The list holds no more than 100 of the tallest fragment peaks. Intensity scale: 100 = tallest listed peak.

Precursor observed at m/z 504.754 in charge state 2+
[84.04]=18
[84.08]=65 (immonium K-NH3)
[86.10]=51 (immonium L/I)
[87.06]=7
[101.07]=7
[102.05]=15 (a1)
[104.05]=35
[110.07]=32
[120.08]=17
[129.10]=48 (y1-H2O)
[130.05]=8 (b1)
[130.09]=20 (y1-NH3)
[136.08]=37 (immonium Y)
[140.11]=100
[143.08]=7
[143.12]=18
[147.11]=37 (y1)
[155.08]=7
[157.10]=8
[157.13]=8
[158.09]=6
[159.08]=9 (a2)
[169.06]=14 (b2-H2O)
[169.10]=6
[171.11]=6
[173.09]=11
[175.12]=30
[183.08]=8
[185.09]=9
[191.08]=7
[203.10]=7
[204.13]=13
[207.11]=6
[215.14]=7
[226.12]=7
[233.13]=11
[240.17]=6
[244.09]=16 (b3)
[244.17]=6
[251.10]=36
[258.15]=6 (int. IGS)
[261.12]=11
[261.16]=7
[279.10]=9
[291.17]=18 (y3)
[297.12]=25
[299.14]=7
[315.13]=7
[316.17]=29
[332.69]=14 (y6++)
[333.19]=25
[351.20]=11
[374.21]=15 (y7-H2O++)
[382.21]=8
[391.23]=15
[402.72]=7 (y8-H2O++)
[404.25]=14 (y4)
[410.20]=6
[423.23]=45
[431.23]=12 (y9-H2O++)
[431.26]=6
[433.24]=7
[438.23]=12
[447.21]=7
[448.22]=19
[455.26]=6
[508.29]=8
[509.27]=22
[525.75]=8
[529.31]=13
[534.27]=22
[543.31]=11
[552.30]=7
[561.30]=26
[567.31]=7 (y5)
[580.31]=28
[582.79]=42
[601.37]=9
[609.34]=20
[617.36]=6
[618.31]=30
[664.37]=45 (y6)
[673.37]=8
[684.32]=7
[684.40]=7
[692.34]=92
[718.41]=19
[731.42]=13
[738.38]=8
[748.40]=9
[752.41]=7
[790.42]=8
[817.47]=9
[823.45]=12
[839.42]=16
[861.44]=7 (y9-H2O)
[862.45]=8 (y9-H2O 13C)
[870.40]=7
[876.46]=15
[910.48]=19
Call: [Acetyl]-SGGTPYIGSK, 0.99
Molecular formula: C44H69N11O16 | Calculated monoisotopic mass: 1007.4924 Da | Explained intensity: 28% | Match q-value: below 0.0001 | From protein: Protein LSM14 homolog A (LSM14A, Q8ND56) | Neutral mass: 1007.493 Da | Order not fixed by the main ion series: G8-S9
Likely also present: EANLAASFGK [z=2] - y2 204.13, b3 315.13, y3 351.20, y4 438.23, y5 509.27, y6 580.31

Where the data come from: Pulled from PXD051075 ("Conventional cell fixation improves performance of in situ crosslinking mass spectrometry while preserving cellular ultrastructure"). The study covers Escherichia coli and Homo sapiens. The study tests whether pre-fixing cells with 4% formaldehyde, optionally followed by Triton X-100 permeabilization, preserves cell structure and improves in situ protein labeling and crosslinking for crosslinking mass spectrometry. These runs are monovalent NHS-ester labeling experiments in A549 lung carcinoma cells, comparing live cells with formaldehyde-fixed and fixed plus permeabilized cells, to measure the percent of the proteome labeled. Sample details: strain: A549; material: cells; treatment: no fixation; dose: 1 mM labeling reagent; time: 30 min labeling; medium: Ham's F-12K with 10% FBS. Digested with trypsin. These are HCD spectra acquired on Orbitrap Eclipse.